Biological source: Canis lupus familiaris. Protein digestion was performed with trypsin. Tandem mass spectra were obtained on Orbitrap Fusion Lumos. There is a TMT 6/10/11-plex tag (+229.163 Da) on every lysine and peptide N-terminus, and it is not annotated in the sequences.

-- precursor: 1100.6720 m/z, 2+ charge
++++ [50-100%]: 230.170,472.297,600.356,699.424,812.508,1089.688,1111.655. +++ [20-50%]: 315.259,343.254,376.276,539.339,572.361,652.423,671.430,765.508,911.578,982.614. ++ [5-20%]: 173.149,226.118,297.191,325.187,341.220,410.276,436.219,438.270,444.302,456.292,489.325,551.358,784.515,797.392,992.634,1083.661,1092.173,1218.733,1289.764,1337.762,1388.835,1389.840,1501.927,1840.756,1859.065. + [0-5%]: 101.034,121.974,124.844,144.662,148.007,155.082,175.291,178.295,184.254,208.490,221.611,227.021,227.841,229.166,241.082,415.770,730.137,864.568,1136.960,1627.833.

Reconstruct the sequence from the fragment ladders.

Given a precursor m/z of 1100.6720 and a charge of 2+, the neutral mass equals 2199.329 Da.

y ions in order from the C-terminus, measured from water plus a proton (19.018):
y1 376.276: +357.258 = K(+229.16)
y2 539.339: +163.063 = Y
y3 652.423: +113.084 = L/I
y4 765.508: +113.085 = L/I
y5 864.568: +99.060 = V
y 992.634: +128.066 = possibly Q, or A + G
y 1089.688: +97.054 = P
y 1218.733: +129.045 = E
y 1289.764: +71.031 = A
y 1388.835: +99.071 = V
y 1501.927: +113.092 = L/I
Intact peptide (MH+) less the final y ion: 698.41 = a gap, left open

b series read N-terminus first; origin at a proton (1.007):
b1 343.254: +342.247 = L/I with the terminal +229.16
b2 472.297: +129.043 = E
b3 600.356: +128.059 = Q
b4 699.424: +99.068 = V
b5 812.508: +113.084 = L/I
b6 911.578: +99.070 = V
b7 982.614: +71.036 = A
b8 1111.655: +129.041 = E

Together the steps give LEQVLVAEP<128.066>VLLYK, with each open stretch written as its mass. Mass does not tell L from I, so L stands for either.

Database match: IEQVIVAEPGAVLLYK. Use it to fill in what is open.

- GA: calculated 128.059, observed 128.066
The whole peptide comes to 2199.328 Da, against 2199.329 measured.

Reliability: 0.99
Ion assignments: 155.082 internal-PG, 226.118 internal-PGA, 230.170 whole tag, 315.259 a1, 325.187 internal-PGAV, 341.220 internal-QVI, 343.254 b1, 376.276 y1, 438.270 internal-PGAVL, 444.302 a2, 472.297 b2, 539.339 y2, 551.358 internal-PGAVLL, 572.361 a3, 600.356 b3, 652.423 y3, 671.430 a4, 699.424 b4, 765.508 y4, 784.515 a5, 812.508 b5, 864.568 y5, 911.578 b6, 982.614 b7, 992.634 y7, 1083.661 a8, 1089.688 y8, 1111.655 b8, 1218.733 y9, 1289.764 y10, 1388.835 y11, 1501.927 y12